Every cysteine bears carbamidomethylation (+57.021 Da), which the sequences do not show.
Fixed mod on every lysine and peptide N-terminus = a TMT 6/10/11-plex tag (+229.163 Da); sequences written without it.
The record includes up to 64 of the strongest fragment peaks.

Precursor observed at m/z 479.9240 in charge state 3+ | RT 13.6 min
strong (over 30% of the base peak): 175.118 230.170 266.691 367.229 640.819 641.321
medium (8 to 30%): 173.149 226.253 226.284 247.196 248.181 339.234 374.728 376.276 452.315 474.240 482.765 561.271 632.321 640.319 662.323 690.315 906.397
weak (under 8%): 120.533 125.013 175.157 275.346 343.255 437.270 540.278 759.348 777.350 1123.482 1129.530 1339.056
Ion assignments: 175.118 [y1+] | 266.691 [y2++] | 374.728 [y4++] | 482.765 [y6++] | 540.278 [y7++] | 474.240 [b2+] | 561.271 [b3+] | 690.315 [b4+] | 777.350 [b5+] | 906.397 [b6+] | 632.321 [b7++] | 230.170 [whole tag]
First choice: EN[Deamidated]SESEKR
Assignment confidence: very strong
Formula: C53[13C]8H102N14[15N]2O23
Calculated monoisotopic mass: 1436.7513 Da
Precursor mass error: -0.8 ppm
Explained intensity: 39%
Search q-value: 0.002
From protein: Peptidyl-prolyl cis-trans isomerase G (PPIG, Q13427)
Location: 656-663
Organism: Homo sapiens
Stretches of unproven order: none

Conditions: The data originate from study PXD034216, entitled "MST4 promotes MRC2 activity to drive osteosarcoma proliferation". Organism of origin: Homo sapiens. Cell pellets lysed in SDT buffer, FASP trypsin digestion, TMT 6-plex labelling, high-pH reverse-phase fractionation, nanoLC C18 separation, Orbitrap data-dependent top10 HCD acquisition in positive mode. The enzyme used for digestion was trypsin. Tandem mass spectra were obtained on Orbitrap Fusion by means of HCD fragmentation.